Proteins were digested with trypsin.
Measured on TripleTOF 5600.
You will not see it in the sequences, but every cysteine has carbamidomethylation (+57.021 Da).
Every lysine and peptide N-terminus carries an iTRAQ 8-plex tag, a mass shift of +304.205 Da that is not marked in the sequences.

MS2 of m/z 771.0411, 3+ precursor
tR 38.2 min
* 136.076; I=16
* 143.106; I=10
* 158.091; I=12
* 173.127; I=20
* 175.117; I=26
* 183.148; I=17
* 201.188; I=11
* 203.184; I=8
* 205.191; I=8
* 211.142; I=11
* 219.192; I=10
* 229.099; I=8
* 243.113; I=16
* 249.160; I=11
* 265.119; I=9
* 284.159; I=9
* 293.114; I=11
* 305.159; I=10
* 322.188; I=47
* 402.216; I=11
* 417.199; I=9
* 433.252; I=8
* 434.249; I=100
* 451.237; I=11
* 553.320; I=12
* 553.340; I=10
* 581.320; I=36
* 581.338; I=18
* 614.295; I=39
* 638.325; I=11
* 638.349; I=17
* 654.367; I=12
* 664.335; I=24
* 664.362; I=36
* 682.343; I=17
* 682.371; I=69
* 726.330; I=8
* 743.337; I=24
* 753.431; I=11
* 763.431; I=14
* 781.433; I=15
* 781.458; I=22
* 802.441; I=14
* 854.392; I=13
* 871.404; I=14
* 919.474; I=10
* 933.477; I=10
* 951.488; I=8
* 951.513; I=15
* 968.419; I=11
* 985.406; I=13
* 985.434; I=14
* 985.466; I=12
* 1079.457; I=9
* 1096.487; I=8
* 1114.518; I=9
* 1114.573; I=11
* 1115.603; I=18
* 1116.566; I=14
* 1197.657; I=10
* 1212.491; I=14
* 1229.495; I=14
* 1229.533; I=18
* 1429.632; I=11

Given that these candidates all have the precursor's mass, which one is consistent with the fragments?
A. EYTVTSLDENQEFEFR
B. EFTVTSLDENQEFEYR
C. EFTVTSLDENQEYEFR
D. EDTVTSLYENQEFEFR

Select C (EFTVTSLDENQEYEFR).

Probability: 99%
Peak assignments: 175.117 -> y1; 322.188 -> y2; 451.237 -> y3; 614.295 -> y4; 743.337 -> y5; 871.404 -> y6; 985.434 -> y7; 1229.495 -> y9; 1429.632 -> y11; 434.249 -> b1; 581.320 -> b2; 682.371 -> b3; 781.433 -> b4; 158.091 -> y1-NH3; 305.159 -> y2-NH3; 968.419 -> y7-NH3; 1096.487 -> y8-H2O; 1212.491 -> y9-NH3; 664.362 -> b3-H2O; 763.431 -> b4-H2O; 951.513 -> b6-H2O; 553.320 -> a2; 654.367 -> a3; 265.119 -> int(EY-CO); 293.114 -> int(EY); 417.199 -> int(TSLD); 136.076 -> immonium Y